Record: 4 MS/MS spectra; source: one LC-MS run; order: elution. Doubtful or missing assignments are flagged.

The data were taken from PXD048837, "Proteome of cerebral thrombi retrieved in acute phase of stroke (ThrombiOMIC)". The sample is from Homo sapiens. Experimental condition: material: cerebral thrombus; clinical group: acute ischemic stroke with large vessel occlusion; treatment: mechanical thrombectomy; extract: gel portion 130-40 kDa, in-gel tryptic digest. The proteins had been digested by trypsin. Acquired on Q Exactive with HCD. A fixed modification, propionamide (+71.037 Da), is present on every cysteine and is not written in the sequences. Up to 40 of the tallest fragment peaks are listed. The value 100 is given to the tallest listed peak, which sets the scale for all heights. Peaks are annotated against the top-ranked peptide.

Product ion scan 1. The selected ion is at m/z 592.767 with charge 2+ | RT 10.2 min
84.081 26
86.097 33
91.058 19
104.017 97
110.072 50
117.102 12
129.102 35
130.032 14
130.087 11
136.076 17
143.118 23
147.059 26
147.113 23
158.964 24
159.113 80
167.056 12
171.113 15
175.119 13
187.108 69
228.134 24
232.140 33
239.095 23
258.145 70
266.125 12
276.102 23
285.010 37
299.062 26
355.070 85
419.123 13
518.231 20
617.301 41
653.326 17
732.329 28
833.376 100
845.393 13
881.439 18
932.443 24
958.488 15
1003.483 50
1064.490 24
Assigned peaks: 129.102 (y1-H2O), 86.097 (immonium L/I), 147.059 (a1), 84.081 (immonium K-NH3), 147.113 (y1), 276.102 (a2), 881.439 (y7), 653.326 (y5), 136.076 (immonium Y), 419.123 (b3), 130.087 (y1-NH3)
ID: CEDITQNYK (prob. 90%)
Modifications: only the fixed ones

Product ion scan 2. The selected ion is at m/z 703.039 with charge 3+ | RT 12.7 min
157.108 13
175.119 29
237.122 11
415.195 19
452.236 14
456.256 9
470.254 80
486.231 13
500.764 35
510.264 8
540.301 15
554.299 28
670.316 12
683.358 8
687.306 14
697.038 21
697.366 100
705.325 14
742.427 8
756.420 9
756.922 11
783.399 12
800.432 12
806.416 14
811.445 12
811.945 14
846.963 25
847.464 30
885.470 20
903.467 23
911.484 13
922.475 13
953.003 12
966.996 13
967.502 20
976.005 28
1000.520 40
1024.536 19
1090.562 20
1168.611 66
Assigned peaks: 697.366 (precursor-NH3^3), 470.254 (b8^2), 1168.611 (y12), 1000.520 (y10), 500.764 (y10^2), 847.464 (y17^2+i), 175.119 (y1), 554.299 (b10^2), 976.005 (y19^2), 846.963 (y17^2), 903.467 (y9), 697.038 (precursor-H2O^3), 885.470 (b18^2), 967.502 (b19^2+i), 1090.562 (b10-NH3), 415.195 (b3), 452.236 (y9^2), 806.416 (y8), 811.945 (y16^2+i), 157.108 (y1-H2O), 966.996 (b19^2), 922.475 (b8-NH3), 486.231 (b4), 911.484 (y18^2), 670.316 (b6), 811.445 (y16^2), 783.399 (b7), 756.922 (b14^2+i), 756.420 (b14^2), 510.264 (b9-NH3^2)
ID: REEAPSLRPAPPPISGGGYR (prob. 99%)
Modifications: none

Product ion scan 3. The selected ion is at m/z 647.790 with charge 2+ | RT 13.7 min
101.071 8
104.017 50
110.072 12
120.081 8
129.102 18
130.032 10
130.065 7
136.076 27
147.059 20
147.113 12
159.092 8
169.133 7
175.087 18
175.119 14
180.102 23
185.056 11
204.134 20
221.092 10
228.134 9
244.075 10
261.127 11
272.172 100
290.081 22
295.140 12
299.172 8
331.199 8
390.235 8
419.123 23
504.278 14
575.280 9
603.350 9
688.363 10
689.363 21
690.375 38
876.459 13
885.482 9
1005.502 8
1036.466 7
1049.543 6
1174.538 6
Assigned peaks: 690.375 (y7), 419.123 (b3), 290.081 (b2), 147.059 (a1), 204.134 (y2), 129.102 (y1-H2O), 504.278 (y5), 876.459 (y8), 147.113 (y1), 603.350 (y6), 159.092 (immonium W), 390.235 (y4), 1005.502 (y9)
ID: CDEWSVNSVGK (prob. 99%)
Modifications: only the fixed ones

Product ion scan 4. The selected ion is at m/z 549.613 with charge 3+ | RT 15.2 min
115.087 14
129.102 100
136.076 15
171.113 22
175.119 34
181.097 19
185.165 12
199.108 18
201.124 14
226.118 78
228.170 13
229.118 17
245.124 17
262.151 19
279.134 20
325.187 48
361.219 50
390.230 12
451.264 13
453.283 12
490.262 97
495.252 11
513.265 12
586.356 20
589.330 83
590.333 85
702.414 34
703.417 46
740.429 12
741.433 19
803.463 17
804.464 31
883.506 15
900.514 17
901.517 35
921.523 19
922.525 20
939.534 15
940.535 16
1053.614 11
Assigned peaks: 129.102 (y1-H2O), 171.113 (a2), 586.356 (y6), 181.097 (b2-H2O), 199.108 (b2), 390.230 (y4)
ID: TPCTVSCNIPVVSGK (prob. 60%)